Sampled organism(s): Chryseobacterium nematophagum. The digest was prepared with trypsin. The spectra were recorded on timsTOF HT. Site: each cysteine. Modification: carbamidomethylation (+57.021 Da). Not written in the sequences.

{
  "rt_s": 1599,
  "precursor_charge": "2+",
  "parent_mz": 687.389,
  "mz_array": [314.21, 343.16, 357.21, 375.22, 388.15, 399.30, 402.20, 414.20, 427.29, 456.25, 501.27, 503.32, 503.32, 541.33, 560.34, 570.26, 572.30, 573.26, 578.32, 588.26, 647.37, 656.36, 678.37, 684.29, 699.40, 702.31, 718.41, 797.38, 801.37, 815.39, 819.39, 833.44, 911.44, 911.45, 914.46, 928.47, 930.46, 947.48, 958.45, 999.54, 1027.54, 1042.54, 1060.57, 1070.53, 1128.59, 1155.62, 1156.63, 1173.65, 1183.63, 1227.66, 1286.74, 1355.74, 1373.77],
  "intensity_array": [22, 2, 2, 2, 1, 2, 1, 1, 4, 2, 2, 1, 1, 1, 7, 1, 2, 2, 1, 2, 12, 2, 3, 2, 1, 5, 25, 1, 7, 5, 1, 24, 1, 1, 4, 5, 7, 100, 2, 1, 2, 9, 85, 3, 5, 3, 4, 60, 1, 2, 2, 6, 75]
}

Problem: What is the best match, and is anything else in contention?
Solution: SIIINDASGKQ(+0.98)VK (confidence 99%)

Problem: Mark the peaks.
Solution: 947.48: y9; 1060.57: y10; 1373.77: p; 1173.65: y11; 718.41: y7; 833.44: y8; 314.21: b3; 647.37: y6; 930.46: y9-17; 560.34: y5; 1128.59: b11; 1156.63: y11-17; 427.29: b4; 678.37: p-18^2; 1227.66: b12; 456.25: internal IIND; 1286.74: y12; 375.22: y3; 357.21: y3-18; 656.36: b6; 343.16: internal IND; 399.30: a4; 578.32: y11-18^2; 402.20: internal SGKQ(+0.98); 388.15: internal NDAS; 999.54: b10; 541.33: b5; 414.20: internal INDA; 503.32: y4

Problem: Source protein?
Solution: T9SS C-terminal target domain-containing protein (D1632_13480, A0A3M7L7M7), residues 863 to 875.

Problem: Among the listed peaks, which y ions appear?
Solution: y3, y4, y5, y6, y7, y8, y9, y10, y11 and y12.

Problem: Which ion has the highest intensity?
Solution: m/z 947.48 = y9; the last 9 residues (NDASGKQVK), charge 1+.